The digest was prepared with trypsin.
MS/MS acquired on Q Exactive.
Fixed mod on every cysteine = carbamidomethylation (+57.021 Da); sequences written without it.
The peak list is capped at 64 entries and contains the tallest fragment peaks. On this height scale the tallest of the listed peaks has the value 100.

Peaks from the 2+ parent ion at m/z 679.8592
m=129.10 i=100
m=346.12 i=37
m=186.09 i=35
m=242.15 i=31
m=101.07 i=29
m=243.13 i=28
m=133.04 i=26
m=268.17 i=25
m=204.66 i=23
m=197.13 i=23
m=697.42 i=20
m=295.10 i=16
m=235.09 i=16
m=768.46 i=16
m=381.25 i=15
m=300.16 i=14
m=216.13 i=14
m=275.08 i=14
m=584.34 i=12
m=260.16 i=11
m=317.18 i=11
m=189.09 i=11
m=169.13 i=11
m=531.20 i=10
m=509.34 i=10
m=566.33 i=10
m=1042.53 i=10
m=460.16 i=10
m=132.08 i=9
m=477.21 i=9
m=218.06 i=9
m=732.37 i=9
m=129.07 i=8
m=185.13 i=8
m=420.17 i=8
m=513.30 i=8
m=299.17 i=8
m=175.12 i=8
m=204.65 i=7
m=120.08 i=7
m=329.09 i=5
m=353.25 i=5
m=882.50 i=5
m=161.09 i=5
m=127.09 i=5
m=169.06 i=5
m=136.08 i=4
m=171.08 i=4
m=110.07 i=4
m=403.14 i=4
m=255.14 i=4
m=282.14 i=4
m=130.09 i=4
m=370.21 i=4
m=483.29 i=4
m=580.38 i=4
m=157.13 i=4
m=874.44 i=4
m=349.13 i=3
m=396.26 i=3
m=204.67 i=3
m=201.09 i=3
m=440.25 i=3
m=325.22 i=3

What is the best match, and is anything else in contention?
TSKPVAIANCGQL, firm

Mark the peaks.
101.07 -> imm. Q | 133.04 -> imm. C(cam) | 161.09 -> a2 | 171.08 -> b2-H2O | 189.09 -> b2 | 242.15 -> y2-H2O | 243.13 -> y2-NH3 | 260.16 -> y2 | 268.17 -> PVA internal | 299.17 -> b3-H2O | 300.16 -> b3-NH3 | 317.18 -> b3 | 325.22 -> KPV internal | 346.12 -> ANC internal | 370.21 -> AIAN internal | 381.25 -> PVAI internal | 396.26 -> KPVA internal | 403.14 -> ANCG internal | 460.16 -> NCGQ internal | 477.21 -> y4 | 513.30 -> b5 | 566.33 -> b6-H2O | 584.34 -> b6 | 697.42 -> b7 | 768.46 -> b8 | 882.50 -> b9 | 1042.53 -> b10

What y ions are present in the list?
y2 and y4.

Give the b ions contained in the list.
b2, b3, b5, b6, b7, b8, b9 and b10.

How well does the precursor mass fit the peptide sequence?
The calculated m/z equals 679.8585; accordingly, the error equals +1.1 ppm.